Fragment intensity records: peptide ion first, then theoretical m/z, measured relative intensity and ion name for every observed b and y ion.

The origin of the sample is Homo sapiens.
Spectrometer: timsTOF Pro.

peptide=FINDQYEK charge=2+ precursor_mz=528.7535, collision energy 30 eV
796.347; 999 "y6"
682.304; 818 "y5"
276.155; 559 "y2"
910.394; 497 "b7"
909.431; 466 "y7"
490.230; 362 "b4"
439.219; 347 "y3"
567.277; 347 "y4"
375.203; 295 "b3"

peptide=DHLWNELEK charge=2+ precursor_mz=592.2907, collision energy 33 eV
818.404; 999 "y6"
366.177; 774 "b3"
552.257; 708 "b4"
253.093; 688 "b2"
632.325; 688 "y5"
276.155; 582 "y2"
666.299; 522 "b5"
931.488; 522 "y7"
795.342; 423 "b6"
908.426; 337 "b7"

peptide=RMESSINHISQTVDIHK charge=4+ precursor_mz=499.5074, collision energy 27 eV
955.441; 999 "b8"
818.383; 859 "b7"
611.351; 724 "y5"
397.256; 634 "y3"
534.766; 623 "b9^2"
589.320; 584 "y10^2"
578.282; 567 "b10^2"
591.255; 561 "b5"
478.224; 533 "b8^2"
642.312; 528 "b11^2"
1155.557; 483 "b10"
712.399; 466 "y6"
512.283; 443 "y4"
704.340; 427 "b6"
504.223; 326 "b4"
799.883; 320 "b14^2"